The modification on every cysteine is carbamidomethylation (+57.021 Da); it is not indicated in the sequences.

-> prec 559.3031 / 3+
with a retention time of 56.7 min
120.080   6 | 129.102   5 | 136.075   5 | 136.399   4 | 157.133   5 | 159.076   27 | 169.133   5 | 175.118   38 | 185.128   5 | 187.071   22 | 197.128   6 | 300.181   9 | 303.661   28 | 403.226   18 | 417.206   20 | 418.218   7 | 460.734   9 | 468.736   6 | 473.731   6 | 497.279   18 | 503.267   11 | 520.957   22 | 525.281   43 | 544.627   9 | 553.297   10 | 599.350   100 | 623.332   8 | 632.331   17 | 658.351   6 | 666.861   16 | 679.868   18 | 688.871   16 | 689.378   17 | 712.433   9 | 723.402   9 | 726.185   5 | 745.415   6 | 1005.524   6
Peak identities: [(175.118, "y1+"), (403.226, "y3+"), (599.350, "y5+"), (300.181, "y5++"), (712.433, "y6+"), (632.331, "y11++"), (688.871, "y12++"), (745.415, "y13++"), (497.279, "y13+++"), (520.957, "y14+++"), (187.071, "b2+"), (623.332, "y11-H2O++"), (679.868, "y12-H2O++"), (159.076, "a2+"), (553.297, "precursor-H2O+++"), (157.133, "AL-CO internal"), (169.133, "PV-CO internal"), (185.128, "AL internal"), (197.128, "PV internal"), (689.378, "y12++ isotope")]
Best match: DALLEGLLTIPVVER with a calcium ion in place of two protons (+37.947 Da) (unlocalised) [strong, 90%]
Protein: Malate synthase G (glcB, A0AB73G1G5)
Residues: 568-582
Measured neutral mass: 1674.887 Da

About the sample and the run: organism=Burkholderia sp. H5.7(2011). The sample: strain: SRS-46; genome: SAMN08567954; material: cells; treatment: uranyl nitrate; dose: 1000 µM uranium; time: 1 day; medium: 4 M medium with 0.04% yeast extract. Protease: trypsin. Data acquired on Q Exactive.